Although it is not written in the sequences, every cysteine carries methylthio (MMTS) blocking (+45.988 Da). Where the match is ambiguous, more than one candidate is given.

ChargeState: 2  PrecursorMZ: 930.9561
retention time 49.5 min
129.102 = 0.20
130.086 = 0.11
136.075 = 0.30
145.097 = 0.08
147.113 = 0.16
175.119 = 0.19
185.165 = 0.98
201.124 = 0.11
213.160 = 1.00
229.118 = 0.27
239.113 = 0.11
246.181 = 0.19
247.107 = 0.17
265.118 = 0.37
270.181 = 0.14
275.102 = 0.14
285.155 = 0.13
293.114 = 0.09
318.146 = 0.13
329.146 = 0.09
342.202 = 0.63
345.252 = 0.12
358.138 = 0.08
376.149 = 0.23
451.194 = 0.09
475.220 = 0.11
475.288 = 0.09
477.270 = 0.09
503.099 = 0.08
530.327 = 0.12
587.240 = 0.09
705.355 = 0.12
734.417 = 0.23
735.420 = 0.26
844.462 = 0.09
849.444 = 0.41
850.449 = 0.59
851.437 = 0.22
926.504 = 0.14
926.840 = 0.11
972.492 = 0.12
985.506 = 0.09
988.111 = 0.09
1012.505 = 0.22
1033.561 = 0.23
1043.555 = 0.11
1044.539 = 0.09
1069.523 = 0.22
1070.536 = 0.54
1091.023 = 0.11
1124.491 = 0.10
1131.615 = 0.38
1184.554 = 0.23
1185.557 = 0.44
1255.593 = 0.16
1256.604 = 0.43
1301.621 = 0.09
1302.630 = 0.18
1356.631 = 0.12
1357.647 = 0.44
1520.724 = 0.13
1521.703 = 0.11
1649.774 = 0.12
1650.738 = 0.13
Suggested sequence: IVEYTADGYN(deam)GFNAVVK
Probability correct: 99%
Other possibilities: -
PTMs: deamidation on N10 | Calculated monoisotopic mass: 1859.8941 Da | Error: +1.9 ppm | Intensity explained: 41% | Cleavages seen: 13 of 16 | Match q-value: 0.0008 | Taxon: Diaphorina citri | Stretches of unproven order: I1-V2, G11-F12, N13-A14
Peaks accounted for:
129.10  y1-18
130.09  y1-17
136.08  Y immonium
147.11  y1
185.17  a2
213.16  b2
246.18  y2
270.18  internal-AVV
285.16  internal-NAV
342.20  b3
345.25  y3
530.33  y5
734.42  y7
849.44  y8
1012.51  y9
1069.52  y10
1184.55  y11
1255.59  y12
1356.63  y13

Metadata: Species: Diaphorina citri. For digestion, trypsin was used. MS/MS acquired on Q Exactive.